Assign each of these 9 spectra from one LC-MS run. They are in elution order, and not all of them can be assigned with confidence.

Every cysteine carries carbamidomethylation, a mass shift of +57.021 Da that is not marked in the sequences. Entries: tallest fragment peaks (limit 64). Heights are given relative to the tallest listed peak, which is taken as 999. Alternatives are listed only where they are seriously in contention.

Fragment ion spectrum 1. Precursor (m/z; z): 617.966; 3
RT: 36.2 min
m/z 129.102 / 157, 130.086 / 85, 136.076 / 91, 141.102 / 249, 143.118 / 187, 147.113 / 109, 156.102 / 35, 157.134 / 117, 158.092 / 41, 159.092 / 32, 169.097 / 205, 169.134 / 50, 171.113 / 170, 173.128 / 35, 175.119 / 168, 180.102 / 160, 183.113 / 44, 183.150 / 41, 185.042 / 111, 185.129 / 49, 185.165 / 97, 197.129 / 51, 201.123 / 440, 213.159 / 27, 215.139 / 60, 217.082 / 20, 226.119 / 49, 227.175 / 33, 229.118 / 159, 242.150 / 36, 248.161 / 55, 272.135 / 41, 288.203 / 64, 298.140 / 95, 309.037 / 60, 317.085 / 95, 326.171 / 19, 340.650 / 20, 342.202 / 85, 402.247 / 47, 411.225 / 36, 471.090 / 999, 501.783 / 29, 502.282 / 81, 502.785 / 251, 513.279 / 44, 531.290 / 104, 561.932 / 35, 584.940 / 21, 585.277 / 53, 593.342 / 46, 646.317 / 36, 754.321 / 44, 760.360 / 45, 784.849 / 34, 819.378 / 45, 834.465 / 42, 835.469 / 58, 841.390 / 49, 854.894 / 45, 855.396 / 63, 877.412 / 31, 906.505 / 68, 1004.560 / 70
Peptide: VAIQEEVTALNDELNR plus a calcium ion in place of two protons (+37.947 Da), site not determined
Confidence: 0.40
Close rivals: something unlisted [0.60]
Ion assignments: 143.118 = a2, 158.092 = y1-17, 171.113 = b2, 175.119 = y1, 272.135 = y2-17, 402.247 = y3, 513.279 = y4-18, 531.290 = y4, 584.940 = y15^3+, 646.317 = y5, 760.360 = y6, 784.849 = y13^2+, 841.390 = y14^2+

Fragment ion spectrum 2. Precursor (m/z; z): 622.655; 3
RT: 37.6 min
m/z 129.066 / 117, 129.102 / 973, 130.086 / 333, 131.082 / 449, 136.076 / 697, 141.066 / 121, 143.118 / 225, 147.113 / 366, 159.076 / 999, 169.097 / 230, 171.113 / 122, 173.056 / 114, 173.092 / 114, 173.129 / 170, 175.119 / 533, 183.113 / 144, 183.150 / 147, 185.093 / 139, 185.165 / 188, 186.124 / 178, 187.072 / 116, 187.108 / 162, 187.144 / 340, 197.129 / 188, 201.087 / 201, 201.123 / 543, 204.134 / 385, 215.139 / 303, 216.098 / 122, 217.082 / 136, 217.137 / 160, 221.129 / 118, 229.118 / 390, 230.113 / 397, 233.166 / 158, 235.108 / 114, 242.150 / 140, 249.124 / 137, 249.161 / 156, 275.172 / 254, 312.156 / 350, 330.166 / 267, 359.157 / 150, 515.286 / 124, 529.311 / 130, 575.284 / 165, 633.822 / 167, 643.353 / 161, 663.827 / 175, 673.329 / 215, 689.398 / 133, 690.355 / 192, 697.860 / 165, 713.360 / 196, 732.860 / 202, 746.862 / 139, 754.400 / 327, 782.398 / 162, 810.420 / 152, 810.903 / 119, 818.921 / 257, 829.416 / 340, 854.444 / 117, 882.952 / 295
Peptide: no confident match

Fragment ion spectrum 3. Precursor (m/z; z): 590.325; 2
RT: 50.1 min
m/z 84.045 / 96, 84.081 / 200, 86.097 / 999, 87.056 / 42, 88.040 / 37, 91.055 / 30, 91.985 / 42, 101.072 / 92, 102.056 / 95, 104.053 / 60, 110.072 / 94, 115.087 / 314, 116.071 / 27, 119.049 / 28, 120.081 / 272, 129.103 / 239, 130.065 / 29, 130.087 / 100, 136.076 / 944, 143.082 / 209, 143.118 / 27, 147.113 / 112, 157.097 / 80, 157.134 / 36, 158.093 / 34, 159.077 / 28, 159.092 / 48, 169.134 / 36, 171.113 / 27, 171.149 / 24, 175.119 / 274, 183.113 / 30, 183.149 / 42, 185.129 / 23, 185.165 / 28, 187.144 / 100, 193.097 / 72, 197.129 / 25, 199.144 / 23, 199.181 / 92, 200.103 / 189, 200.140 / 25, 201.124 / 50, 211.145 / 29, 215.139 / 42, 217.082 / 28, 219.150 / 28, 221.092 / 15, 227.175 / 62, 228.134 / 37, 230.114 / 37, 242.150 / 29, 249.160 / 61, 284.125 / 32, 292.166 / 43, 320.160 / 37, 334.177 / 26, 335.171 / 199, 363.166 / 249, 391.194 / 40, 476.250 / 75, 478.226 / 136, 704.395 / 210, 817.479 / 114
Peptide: [+43.0058]-VGYIIISTDR
Confidence: 0.85
Close rivals: something unlisted [0.15]
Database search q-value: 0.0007
Protein match: ATP synthase gamma chain (atpG, A0A191W7G4)
Ion assignments: 86.097 = imm(L/I), 88.040 = imm(D), 115.087 = a1, 136.076 = imm(Y), 143.082 = b1, 158.093 = y1-17, 175.119 = y1, 183.113 = int IS-18, 193.097 = int GY-28, 199.181 = int II-28, 200.103 = b2, 201.124 = int IS, 217.082 = int TD, 221.092 = int GY, 227.175 = int II, 334.177 = int GYI, 335.171 = a3, 363.166 = b3, 391.194 = y3, 476.250 = b4, 478.226 = y4, 704.395 = y6, 817.479 = y7

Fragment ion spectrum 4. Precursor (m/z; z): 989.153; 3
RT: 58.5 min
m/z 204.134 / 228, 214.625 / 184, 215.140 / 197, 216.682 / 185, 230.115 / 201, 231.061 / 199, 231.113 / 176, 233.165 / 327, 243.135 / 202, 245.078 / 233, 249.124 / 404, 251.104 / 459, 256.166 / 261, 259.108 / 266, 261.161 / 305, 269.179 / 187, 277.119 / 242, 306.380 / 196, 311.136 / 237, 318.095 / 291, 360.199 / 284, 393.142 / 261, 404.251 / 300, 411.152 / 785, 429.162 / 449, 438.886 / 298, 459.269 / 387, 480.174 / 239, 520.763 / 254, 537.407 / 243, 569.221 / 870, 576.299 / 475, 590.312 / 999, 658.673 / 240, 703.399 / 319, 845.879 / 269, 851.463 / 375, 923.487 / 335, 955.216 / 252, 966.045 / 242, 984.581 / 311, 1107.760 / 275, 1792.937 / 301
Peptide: EFSAPVKLEYDYSDDELIFLMVNAR selected as M+1
Confidence: 0.60
Close rivals: something unlisted [0.40]
Ion assignments: 249.124 = a2, 259.108 = b2-18, 277.119 = b2, 318.095 = int SDD, 360.199 = y3, 459.269 = y4, 590.312 = y5, 703.399 = y6

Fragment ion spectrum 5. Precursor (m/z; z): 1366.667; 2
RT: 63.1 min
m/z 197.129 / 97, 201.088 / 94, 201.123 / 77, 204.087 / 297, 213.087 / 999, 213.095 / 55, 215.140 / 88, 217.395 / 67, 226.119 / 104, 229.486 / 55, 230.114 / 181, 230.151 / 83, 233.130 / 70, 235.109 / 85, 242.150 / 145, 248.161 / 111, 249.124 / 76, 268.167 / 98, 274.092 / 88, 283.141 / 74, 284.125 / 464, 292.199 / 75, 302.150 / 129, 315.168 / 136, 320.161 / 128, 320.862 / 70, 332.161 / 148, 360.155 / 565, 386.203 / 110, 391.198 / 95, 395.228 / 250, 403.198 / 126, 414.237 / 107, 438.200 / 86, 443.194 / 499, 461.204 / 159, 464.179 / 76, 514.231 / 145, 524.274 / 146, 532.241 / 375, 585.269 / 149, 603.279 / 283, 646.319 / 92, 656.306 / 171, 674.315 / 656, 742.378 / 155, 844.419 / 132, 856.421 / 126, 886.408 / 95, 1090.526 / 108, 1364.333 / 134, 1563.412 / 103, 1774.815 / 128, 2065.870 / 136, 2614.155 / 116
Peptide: APDFTAAAVLGNGEIVDSFNFAEFTK selected as M+1
Confidence: 0.85
Close rivals: APDFTAAAVLGN[+0.9840]GEIVDSFNFAEFTK [0.05]
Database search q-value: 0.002
Protein match: Thioredoxin peroxidase (DYL72_11195, A0A191W1Y9)
Ion assignments for the leading candidate: 230.151 = y2-18, 242.150 = int AAV, 248.161 = y2, 284.125 = b3, 302.150 = int FTA-18, 315.168 = int TAAA, 320.161 = int FTA, 360.155 = int PDF, 391.198 = int FTAA, 395.228 = y3, 461.204 = int PDFT, 464.179 = int DSFN, 514.231 = b5-18, 524.274 = y4, 532.241 = b5, 585.269 = b6-18, 603.279 = b6, 646.319 = a7, 656.306 = b7-18, 674.315 = b7, 742.378 = y6, 844.419 = b9, 856.421 = y7, 1090.526 = y9, 1774.815 = y16

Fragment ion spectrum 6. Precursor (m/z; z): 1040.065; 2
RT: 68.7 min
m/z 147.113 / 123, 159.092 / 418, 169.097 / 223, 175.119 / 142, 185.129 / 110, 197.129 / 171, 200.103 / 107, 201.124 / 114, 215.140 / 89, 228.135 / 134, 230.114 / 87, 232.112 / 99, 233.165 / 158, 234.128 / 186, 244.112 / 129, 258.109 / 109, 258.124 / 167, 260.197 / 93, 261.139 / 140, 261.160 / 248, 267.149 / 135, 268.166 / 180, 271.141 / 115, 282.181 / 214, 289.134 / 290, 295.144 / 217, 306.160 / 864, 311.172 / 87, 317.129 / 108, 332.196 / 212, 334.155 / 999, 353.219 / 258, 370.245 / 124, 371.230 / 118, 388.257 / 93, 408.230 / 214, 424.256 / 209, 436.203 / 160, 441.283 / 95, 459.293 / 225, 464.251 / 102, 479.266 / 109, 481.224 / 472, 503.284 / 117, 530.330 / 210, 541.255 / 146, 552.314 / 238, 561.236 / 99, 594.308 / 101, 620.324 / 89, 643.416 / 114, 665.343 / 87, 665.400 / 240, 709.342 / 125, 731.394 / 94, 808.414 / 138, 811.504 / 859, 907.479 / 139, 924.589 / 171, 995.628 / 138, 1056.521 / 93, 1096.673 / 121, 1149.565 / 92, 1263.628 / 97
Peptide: WFFLAADMTAIPALAAQLK selected as M+1
Confidence: 0.50
Close rivals: WFFLAADMTALPALAAQLK selected as M+1 [0.50]
Ion assignments for the leading candidate: 147.113 = y1, 159.092 = imm(W), 169.097 = int PA, 185.129 = int LA, 200.103 = int AQ, 233.165 = int FL-28, 258.109 = int AAD, 260.197 = y2, 261.160 = int FL, 267.149 = int FF-28, 271.141 = int AAQ, 282.181 = int AIP, 295.144 = int FF, 306.160 = a2, 332.196 = int FLA, 334.155 = b2, 353.219 = int AIPA, 370.245 = y3-18, 371.230 = y3-17, 388.257 = y3, 408.230 = int FFL, 424.256 = int PALAA, 441.283 = y4-18, 459.293 = y4, 479.266 = int FFLA, 481.224 = b3, 530.330 = y5, 552.314 = int PALAAQ, 594.308 = b4, 643.416 = y6, 665.343 = b5, 811.504 = y8, 924.589 = y9, 995.628 = y10, 1096.673 = y11

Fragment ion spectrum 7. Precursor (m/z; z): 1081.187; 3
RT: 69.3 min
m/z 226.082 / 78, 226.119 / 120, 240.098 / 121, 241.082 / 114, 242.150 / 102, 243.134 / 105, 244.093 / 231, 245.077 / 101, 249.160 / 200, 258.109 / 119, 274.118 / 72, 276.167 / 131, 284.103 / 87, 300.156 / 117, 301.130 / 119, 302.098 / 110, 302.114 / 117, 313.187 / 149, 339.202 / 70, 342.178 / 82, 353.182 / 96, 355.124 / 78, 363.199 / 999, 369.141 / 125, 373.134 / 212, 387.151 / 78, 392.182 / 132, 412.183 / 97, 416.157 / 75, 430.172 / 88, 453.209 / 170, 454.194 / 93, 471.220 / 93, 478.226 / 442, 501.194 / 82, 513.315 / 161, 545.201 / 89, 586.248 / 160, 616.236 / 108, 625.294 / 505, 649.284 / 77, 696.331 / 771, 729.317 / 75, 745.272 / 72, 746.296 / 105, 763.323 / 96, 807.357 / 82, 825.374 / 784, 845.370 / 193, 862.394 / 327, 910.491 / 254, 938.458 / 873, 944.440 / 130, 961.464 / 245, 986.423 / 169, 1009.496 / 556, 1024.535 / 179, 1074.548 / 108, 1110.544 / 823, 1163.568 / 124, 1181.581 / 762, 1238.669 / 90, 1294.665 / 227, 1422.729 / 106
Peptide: LYDEGANVVLADWNEEQLATAIEAFDSTR selected as M+1
Confidence: 0.95
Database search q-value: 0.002
Ion assignments: 226.082 = int NE-18, 240.098 = int EQ-18, 242.150 = int QL, 243.134 = int IE, 244.093 = int NE, 245.077 = int DE, 249.160 = a2, 258.109 = int EQ, 274.118 = int DW-28, 276.167 = y2, 300.156 = int LAD, 301.130 = int WN, 302.098 = int DEG, 302.114 = int DW, 313.187 = int NVV, 342.178 = int GANV, 355.124 = int NEE-18, 363.199 = y3, 369.141 = int EEQ-18, 373.134 = int NEE, 387.151 = int EEQ, 392.182 = b3, 416.157 = int DWN, 430.172 = int WNE, 478.226 = y4, 501.194 = int NEEQ, 545.201 = int DWNE, 625.294 = y5, 649.284 = b6, 696.331 = y6, 746.296 = b7-17, 763.323 = b7, 807.357 = y7-18, 825.374 = y7, 845.370 = b8-17, 862.394 = b8, 938.458 = y8, 944.440 = b9-17, 961.464 = b9, 1009.496 = y9, 1074.548 = b10, 1110.544 = y10, 1163.568 = y11-18, 1181.581 = y11, 1294.665 = y12, 1422.729 = y13

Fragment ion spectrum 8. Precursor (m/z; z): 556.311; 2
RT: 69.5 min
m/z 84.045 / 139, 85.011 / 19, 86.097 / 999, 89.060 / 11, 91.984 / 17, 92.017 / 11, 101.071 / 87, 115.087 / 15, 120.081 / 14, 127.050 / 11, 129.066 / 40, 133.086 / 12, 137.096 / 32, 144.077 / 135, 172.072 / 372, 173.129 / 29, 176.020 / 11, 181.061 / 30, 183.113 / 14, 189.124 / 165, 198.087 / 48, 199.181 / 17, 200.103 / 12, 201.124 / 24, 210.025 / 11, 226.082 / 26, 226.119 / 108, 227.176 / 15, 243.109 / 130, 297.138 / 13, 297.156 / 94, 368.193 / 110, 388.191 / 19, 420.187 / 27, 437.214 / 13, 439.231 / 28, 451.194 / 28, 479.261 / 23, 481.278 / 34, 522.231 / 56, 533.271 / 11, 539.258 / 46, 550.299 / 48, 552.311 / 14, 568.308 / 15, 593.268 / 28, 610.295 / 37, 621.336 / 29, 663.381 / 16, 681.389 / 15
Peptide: [+43.0058]-QAPQAALSLLG
Confidence: 0.90
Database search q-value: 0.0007
Ion assignments: 84.045 = imm(Q-17), 86.097 = imm(L/I), 101.071 = imm(Q), 144.077 = a1, 172.072 = b1, 173.129 = int LS-28, 183.113 = int LS-18, 189.124 = y2, 199.181 = int LL-28, 200.103 = int QA, 201.124 = int LS, 226.082 = b2-17, 226.119 = int PQ, 227.176 = int LL, 243.109 = b2, 297.156 = int APQ, 368.193 = int APQA, 451.194 = b4-17, 481.278 = int PQAAL, 522.231 = b5-17, 539.258 = b5, 568.308 = int PQAALS, 593.268 = b6-17, 610.295 = b6

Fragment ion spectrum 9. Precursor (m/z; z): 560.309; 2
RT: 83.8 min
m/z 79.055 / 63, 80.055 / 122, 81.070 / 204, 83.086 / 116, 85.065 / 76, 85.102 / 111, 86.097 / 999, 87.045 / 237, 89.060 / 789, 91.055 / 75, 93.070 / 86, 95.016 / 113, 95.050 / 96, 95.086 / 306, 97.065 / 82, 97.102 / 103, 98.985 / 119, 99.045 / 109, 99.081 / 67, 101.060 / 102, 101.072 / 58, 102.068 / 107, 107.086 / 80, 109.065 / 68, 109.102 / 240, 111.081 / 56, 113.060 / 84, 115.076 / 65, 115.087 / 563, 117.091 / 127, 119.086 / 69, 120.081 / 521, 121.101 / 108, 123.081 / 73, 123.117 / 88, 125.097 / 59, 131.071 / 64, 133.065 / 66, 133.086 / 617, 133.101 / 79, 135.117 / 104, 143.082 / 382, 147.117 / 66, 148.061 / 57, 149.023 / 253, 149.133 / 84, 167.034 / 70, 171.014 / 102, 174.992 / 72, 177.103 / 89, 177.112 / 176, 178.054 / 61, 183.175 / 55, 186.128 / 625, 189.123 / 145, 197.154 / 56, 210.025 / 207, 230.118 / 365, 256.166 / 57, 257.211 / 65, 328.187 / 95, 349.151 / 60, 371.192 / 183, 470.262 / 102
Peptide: [+43.0058]-VIDVLNSFLG
Confidence: 0.35
Close rivals: something unlisted [0.65]
Ion assignments: 86.097 = imm(L/I), 115.087 = a1, 120.081 = imm(F), 143.082 = b1, 189.123 = y2, 256.166 = b2, 328.187 = int IDV, 349.151 = int NSF, 371.192 = b3, 470.262 = b4

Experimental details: Origin (species): Vibrio anguillarum. The study examines how the fish pathogen Vibrio anguillarum adapts its proteome to conditions mimicking vibriosis: growth phase, oxidative stress, iron limitation and exposure to salmon serum (complement). Cell pellets and secretomes were profiled by label-free proteomics. The digestion used trypsin. Data were collected with HCD fragmentation on Q Exactive.